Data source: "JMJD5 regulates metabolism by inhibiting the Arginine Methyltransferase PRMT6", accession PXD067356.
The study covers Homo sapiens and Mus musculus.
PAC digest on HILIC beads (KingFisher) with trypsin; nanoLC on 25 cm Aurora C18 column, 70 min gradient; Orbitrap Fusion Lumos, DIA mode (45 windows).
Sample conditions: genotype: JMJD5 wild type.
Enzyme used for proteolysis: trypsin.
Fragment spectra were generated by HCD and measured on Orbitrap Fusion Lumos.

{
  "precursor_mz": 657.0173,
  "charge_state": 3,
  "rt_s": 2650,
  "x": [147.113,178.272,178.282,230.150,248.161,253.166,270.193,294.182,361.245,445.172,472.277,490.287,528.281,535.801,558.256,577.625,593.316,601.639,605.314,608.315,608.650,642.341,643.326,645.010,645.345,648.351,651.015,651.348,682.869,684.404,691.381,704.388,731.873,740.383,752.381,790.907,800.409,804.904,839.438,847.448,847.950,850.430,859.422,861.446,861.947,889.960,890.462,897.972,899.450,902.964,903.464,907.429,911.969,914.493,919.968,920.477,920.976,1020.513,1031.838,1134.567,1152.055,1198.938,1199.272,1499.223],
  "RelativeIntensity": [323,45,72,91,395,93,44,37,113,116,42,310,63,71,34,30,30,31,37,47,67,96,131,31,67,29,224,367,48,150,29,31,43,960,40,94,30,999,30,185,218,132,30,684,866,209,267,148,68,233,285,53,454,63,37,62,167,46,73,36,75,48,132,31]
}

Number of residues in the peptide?
Its length is 16 residues.

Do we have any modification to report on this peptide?
The answer is no.

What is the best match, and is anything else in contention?
IRTLAETERFFDELTK [0.99]

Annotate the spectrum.
b13++ at 804.904, b12++ at 740.383, b14++ iso1 at 861.947, b14++ at 861.446, b15++ at 911.969, y2 at 248.161, precursor-NH3+++ at 651.348, y1 at 147.113, y4 at 490.287, b15-NH3++ at 903.464, b15-H2O++ at 902.964, precursor-H2O+++ at 651.015, b6 at 684.404, y14++ at 850.430, y10++ at 643.326, y3 at 361.245, y13-H2O++ at 790.907, b2-NH3 at 253.166, y2-H2O at 230.150, b9++ at 535.801, y7 at 899.450, y8++ at 528.281, b8 at 914.493, y15-NH3++ iso1 at 920.477, b11++ at 682.869, b2 at 270.193, b12-NH3++ at 731.873, y4-H2O at 472.277, y6 at 752.381, y5 at 605.314, y15-NH3++ at 919.968

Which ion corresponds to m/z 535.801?
At m/z 535.801 the ion is b9++, which denotes the first 9 residues (IRTLAETER), charge 2+.

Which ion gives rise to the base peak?
You are looking at b13++ at m/z 804.904, which corresponds to the first 13 residues (IRTLAETERFFDE), charge 2+.